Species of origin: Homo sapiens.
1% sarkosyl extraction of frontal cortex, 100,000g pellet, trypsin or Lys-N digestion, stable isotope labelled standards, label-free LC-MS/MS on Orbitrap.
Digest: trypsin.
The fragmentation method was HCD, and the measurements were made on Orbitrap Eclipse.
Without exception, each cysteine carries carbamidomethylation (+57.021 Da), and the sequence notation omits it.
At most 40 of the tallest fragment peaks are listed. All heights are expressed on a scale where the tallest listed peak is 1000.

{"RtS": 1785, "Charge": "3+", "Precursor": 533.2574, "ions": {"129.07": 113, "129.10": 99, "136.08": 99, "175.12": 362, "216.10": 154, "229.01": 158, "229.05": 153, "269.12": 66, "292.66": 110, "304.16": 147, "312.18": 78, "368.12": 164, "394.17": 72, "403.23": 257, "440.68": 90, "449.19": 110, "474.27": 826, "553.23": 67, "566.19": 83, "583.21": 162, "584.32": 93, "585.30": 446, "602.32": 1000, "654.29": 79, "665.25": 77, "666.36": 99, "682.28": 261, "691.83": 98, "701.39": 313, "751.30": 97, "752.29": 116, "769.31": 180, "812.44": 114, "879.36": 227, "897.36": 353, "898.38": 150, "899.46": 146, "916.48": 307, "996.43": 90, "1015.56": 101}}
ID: TNDDHVSQVQAVER (confidence 99%)
Elemental formula: C64H104N22O26 | Calculated monoisotopic mass: 1596.7492 Da | Mass error: +0.7 ppm | Bonds covered: 10 of 13 | Neutral mass: 1596.750 Da | Residues whose order the peaks leave open: T1-N2, D3-H5
What each peak is: 175.12 y1; 216.10 b2; 292.66 y5-H2O++; 304.16 y2; 403.23 y3; 449.19 b8++; 474.27 y4; 566.19 b5-NH3; 583.21 b5; 584.32 y5-H2O; 585.30 y5-NH3; 602.32 y5; 665.25 b6-NH3; 682.28 b6; 691.83 y12++; 701.39 y6; 751.30 b7-H2O; 752.29 b7-NH3; 769.31 b7; 812.44 y7-NH3; 879.36 b8-H2O; 897.36 b8; 899.46 y8-NH3; 916.48 y8; 996.43 b9; 1015.56 y9